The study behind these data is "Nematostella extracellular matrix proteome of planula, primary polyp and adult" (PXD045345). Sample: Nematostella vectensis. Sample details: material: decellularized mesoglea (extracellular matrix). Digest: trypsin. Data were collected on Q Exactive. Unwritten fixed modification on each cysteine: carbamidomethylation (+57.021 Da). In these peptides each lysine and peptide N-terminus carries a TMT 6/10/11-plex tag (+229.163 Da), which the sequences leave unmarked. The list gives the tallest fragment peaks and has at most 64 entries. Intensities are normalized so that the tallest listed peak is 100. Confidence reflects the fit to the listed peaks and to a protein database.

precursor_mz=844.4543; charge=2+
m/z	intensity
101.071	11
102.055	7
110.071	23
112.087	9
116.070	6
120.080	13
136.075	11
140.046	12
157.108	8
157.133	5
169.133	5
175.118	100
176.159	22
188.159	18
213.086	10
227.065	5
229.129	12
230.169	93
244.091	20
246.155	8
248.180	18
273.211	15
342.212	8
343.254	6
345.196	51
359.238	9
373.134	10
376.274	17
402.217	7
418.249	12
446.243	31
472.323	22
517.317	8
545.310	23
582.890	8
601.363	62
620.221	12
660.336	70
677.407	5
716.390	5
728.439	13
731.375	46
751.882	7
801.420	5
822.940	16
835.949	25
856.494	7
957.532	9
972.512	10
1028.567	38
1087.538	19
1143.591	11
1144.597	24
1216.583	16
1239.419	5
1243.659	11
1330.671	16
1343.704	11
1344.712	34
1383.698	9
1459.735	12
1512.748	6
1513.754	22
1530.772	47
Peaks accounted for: [(175.118, "y1"), (230.169, "intact tag"), (660.336, "b4"), (601.363, "y5"), (345.196, "b1"), (731.375, "b5"), (1028.567, "y9"), (446.243, "b2"), (545.310, "b3"), (472.323, "y4"), (244.091, "int(QD)"), (1087.538, "b8"), (1216.583, "b9"), (229.129, "y2-17"), (418.249, "a2"), (1143.591, "y10"), (101.071, "immonium Q"), (1343.704, "y12"), (373.134, "int(QDE)"), (972.512, "b7"), (112.087, "immonium R-17"), (957.532, "y8"), (359.238, "y3"), (246.155, "y2"), (157.108, "y1-18"), (517.317, "a3"), (342.212, "y3-17"), (102.055, "immonium E"), (716.390, "y6")]
Peptide: DTVDAIQDELLAR
Est. probability: 0.99
Theoretical neutral mass: 1686.8991 Da
Mass error: -3.0 ppm
Matched intensity: 61%
Bond coverage: 11 of 12